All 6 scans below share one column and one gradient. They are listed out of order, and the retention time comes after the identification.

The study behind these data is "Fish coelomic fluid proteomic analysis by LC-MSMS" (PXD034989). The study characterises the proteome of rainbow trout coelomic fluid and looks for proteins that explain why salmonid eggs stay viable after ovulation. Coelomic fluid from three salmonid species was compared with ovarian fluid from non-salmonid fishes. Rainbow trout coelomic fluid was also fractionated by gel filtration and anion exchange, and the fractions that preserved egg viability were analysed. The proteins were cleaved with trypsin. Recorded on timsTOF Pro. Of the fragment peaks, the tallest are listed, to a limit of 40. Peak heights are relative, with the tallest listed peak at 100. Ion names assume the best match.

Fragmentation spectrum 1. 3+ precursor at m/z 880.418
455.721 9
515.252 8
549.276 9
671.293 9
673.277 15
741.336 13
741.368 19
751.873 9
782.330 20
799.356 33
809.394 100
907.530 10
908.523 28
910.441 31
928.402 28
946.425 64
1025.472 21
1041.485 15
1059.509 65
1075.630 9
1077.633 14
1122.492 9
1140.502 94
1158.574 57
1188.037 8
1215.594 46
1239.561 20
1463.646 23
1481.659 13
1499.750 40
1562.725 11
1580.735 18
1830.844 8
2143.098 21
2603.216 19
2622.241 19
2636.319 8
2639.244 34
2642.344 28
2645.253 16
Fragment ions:
549.276	y4
809.394	y6 +PY
910.441	y7 +T
455.721	y7^2+
1025.472	y8 +D
1140.502	y9 +D
1239.561	y10 +V
1481.659	y13 +GAN
741.336	y13^2+
1580.735	y14 +V
671.293	b7
799.356	b8 +Q
946.425	b9 +F
1059.509	b10 +I
1158.574	b11 +V
1215.594	b12 +G
1499.750	b15 +ANV
1830.844	b18 +DDT
1122.492	y9-18
1463.646	y13-18
1562.725	y14-18
782.330	b8-17
928.402	b9-18
1041.485	b10-18
2639.244	p
Interpretation: QLDAGGEQFIVGANVDDTPYC[Carbamidomethyl]LTR
P(correct): 99%
Eluted at 77.6 min

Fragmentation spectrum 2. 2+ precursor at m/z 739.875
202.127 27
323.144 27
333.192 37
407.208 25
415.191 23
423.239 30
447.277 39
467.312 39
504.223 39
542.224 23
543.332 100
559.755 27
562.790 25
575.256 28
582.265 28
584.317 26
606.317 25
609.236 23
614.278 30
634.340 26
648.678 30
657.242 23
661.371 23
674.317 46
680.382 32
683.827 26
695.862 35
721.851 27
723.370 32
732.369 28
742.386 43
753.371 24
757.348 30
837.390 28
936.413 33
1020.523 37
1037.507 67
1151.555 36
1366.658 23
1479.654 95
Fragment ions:
333.192	y2 +WK
543.332	y4 +PL
680.382	y5 +H
1037.507	y9
1151.555	y10 +N
614.278	b6
936.413	b9 +NAH
674.317	y12-18^2+
323.144	int(NAH)
Interpretation: IDVNGDNAHPLWK
P(correct): 99%
Eluted at 40.8 min

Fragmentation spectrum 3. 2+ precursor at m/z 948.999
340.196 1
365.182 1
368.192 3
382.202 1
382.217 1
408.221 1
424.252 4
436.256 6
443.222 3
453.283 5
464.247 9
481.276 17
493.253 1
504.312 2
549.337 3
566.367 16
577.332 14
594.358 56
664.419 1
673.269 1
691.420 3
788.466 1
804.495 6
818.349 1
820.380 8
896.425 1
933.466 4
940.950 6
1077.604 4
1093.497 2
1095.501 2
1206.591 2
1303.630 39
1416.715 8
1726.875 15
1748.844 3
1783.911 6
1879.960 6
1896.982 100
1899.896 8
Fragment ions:
408.221	y4
820.380	y8
933.466	y9 +L
1093.497	y10 +C[Carbamidomethyl]
1206.591	y11 +I
1303.630	y12 +P
1416.715	y13 +L
1726.875	y16 +PNV
1783.911	y17 +G
382.202	b4
481.276	b5 +V
594.358	b6 +L
804.495	b8 +PI
1077.604	b10 +C[Carbamidomethyl]L
365.182	b4-17
464.247	b5-17
577.332	b6-17
453.283	a5
566.367	a6
1896.982	p
368.192	int(GPNV)
424.252	int(PNVL)
Interpretation: LGPNVLPIC[Carbamidomethyl]LPEADGGFK
P(correct): 99%
Eluted at 85.1 min

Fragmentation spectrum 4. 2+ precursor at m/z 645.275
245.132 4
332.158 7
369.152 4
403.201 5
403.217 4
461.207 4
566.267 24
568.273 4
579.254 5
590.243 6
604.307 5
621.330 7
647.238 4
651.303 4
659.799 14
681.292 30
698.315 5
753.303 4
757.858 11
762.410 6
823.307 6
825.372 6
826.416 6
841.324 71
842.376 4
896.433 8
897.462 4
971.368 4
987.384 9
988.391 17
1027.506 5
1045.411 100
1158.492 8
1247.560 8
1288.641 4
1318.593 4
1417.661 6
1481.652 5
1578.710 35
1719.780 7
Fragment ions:
403.201	y3 +NNR
566.267	y4 +Y
681.292	y5 +D
841.324	y6 +C[Carbamidomethyl]
988.391	y7 +F
1045.411	y8 +G
1158.492	y9 +L
245.132	b2 +ML
823.307	y6-18
971.368	y7-17
Interpretation: MLGFC[Carbamidomethyl]DYNNR
P(correct): 99%
Probable second peptide in the scan: TLAAPYAEEYKEQM[Oxidation]FK (3+), giving y5 698.315, y6 826.416, y9 1247.560, y10 1318.593, y11 1481.652, y12 1578.710
Eluted at 45.2 min

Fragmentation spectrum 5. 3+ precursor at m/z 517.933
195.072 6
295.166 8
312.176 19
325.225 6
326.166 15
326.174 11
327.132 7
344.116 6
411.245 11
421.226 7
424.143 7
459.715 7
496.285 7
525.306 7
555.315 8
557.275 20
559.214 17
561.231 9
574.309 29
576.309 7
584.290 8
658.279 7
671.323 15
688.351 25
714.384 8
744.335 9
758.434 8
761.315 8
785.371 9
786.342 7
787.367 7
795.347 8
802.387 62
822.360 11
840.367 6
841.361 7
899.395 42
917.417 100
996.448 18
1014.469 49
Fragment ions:
312.176	y2 +HR
411.245	y3 +V
574.309	y4 +Y
688.351	y5 +N
802.387	y6 +N
917.417	y7 +D
1014.469	y8 +P
557.275	y9^2+ +V
326.174	b3 +DPI
671.323	y5-17
785.371	y6-17
899.395	y7-18
996.448	y8-18
327.132	int(PDN)
Interpretation: DPIIVPDNNYVHR
P(correct): 99%
Eluted at 47.0 min

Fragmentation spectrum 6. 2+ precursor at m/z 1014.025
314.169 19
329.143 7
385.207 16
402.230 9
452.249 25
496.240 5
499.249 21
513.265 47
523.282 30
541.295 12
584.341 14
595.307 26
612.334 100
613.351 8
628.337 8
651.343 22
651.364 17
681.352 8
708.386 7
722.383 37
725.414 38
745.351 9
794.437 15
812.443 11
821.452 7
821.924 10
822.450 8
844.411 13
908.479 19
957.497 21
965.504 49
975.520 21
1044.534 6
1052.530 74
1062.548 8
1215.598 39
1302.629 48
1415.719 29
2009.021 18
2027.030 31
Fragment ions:
452.249	y4
523.282	y5 +A
651.343	y6 +Q
722.383	y7 +A
821.452	y8 +V
908.479	y9 +S
965.504	y10 +G
1052.530	y11 +S
1215.598	y12 +Y
1302.629	y13 +S
1415.719	y14 +L
821.924	y16^2+ +QV
314.169	b3 +AIE
385.207	b4 +A
513.265	b5 +Q
612.334	b6 +V
725.414	b7 +L
812.443	b8 +S
975.520	b9 +Y
1062.548	b10 +S
496.240	b5-17
595.307	b6-17
708.386	b7-17
794.437	b8-18
957.497	b9-18
1044.534	b10-18
584.341	a6
2027.030	p
329.143	int(EAQ)
Interpretation: AIEAQVLSYSGSVAQAGTFK
P(correct): 99%
Eluted at 70.5 min